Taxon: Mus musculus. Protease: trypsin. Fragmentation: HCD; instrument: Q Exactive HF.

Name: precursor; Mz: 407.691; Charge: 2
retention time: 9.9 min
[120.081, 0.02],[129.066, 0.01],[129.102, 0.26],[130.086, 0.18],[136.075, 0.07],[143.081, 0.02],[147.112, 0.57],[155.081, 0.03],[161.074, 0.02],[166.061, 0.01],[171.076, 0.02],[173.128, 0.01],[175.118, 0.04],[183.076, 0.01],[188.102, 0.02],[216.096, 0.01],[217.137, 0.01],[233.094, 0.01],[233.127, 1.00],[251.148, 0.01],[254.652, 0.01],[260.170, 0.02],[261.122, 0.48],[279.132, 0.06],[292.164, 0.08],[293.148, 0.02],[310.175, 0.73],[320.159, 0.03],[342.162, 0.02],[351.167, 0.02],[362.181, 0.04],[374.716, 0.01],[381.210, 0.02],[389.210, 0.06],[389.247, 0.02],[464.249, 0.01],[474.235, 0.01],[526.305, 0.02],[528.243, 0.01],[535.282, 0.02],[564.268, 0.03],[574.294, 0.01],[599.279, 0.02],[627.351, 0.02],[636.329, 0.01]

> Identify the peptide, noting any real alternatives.
NTAM[+15.9949]FSK, 95%

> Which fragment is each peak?
120.081: imm. F
129.102: y1-H2O
130.086: y1-NH3
147.112: y1
188.102: a2
216.096: b2
381.210: y3
464.249: y4-CH4SO
528.243: y4
535.282: y5-CH4SO
599.279: y5
636.329: y6-CH4SO

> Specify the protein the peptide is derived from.
Nebulin (Neb, A0A571BF58), residues 193 to 199; the same sequence is also encoded elsewhere (other genes: 1).

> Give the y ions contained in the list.
y1, y3, y4 and y5.